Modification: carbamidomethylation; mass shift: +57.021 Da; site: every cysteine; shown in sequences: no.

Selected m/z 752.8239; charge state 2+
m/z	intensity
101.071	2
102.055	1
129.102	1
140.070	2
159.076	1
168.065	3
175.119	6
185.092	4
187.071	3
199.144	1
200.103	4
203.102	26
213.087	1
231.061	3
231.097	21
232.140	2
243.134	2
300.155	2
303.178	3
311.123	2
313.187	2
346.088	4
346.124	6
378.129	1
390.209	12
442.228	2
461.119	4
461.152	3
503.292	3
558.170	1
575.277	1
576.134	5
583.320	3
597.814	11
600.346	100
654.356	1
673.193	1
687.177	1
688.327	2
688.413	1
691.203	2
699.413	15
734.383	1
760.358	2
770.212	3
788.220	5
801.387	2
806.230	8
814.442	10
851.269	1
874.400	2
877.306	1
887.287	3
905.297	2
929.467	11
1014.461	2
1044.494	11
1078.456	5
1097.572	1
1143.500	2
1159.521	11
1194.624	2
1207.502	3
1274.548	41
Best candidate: TEDDDDDVPISQR
Conf.: 99%
Mods: none
Precursor mass error: +0.5 ppm
Explained intensity: 78%
Bond coverage: 11 of 12
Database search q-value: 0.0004
Precursor neutral mass: 1503.633 Da
Order not shown by the fragments: T1-E2
Annotation:
mz,ion
101.071,imm. Q
102.055,imm. E
175.119,y1
203.102,a2
213.087,b2-H2O
231.061,internal-DD
231.097,b2
303.178,y2
346.088,internal-DDD
346.124,b3
390.209,y3
461.152,b4
503.292,y4
558.170,b5-H2O
583.320,y5-NH3
600.346,y5
673.193,b6-H2O
691.203,b6
699.413,y6
788.220,b7-H2O
806.230,b7
814.442,y7
877.306,a8
887.287,b8-H2O
905.297,b8
929.467,y8
1044.494,y9
1159.521,y10
1274.548,y11

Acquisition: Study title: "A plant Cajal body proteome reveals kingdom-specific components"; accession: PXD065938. The sample was obtained from Nicotiana benthamiana. The sample: material: leaf nuclear fractions and isolated Cajal bodies; extract: fluorescence-activated sorted nuclei and particles, crosslink reversed; method: label-free, Orbitrap Exploris 480, top20 HCD; pooled peak list. Peptides were produced with trypsin as the protease. Multiply charged fragments may be listed at their singly charged m/z, since the data were charge-deconvoluted.